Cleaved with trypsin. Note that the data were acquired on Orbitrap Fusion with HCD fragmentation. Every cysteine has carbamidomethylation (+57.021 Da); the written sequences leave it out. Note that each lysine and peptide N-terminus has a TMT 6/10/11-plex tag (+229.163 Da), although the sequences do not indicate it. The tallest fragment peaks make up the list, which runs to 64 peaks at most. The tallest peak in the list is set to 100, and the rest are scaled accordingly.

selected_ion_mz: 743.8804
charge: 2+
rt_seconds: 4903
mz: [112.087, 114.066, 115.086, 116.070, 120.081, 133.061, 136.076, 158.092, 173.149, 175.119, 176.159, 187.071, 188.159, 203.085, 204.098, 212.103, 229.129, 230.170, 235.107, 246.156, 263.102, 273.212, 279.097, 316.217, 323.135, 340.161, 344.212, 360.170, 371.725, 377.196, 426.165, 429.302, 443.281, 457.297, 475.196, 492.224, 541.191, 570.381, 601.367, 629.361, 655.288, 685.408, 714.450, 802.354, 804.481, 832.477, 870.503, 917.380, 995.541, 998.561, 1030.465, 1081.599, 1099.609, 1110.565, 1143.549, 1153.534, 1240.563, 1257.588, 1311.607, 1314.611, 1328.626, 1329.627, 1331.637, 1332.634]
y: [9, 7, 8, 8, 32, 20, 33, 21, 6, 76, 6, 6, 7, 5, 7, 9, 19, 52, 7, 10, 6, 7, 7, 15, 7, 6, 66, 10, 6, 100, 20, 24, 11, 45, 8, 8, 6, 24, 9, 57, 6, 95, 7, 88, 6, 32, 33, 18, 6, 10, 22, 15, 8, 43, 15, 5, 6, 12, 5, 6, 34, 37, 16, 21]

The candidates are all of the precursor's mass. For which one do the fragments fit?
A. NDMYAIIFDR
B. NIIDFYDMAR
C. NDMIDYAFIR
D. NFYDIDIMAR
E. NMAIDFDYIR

Answer B: NIIDFYDMAR. How many b and y ions does each candidate match? 3 for A, 16 for B, 3 for C, 6 for D and 3 for E.

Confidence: confident
Explained peaks: {"112.087": "imm. R-NH3", "120.081": "imm. F", "136.076": "imm. Y", "158.092": "y1-NH3", "175.119": "y1", "203.085": "MA internal", "229.129": "y2-NH3", "230.170": "tag ion", "235.107": "DF-CO internal", "246.156": "y2", "263.102": "DF internal", "279.097": "YD internal", "316.217": "a1", "344.212": "b1", "360.170": "y3-NH3", "377.196": "y3", "426.165": "DFY internal", "429.302": "a2", "457.297": "b2", "475.196": "y4-NH3", "492.224": "y4", "541.191": "DFYD internal", "570.381": "b3", "655.288": "y5", "685.408": "b4", "802.354": "y6", "804.481": "a5", "832.477": "b5", "917.380": "y7", "995.541": "b6", "1030.465": "y8", "1110.565": "b7", "1143.549": "y9"}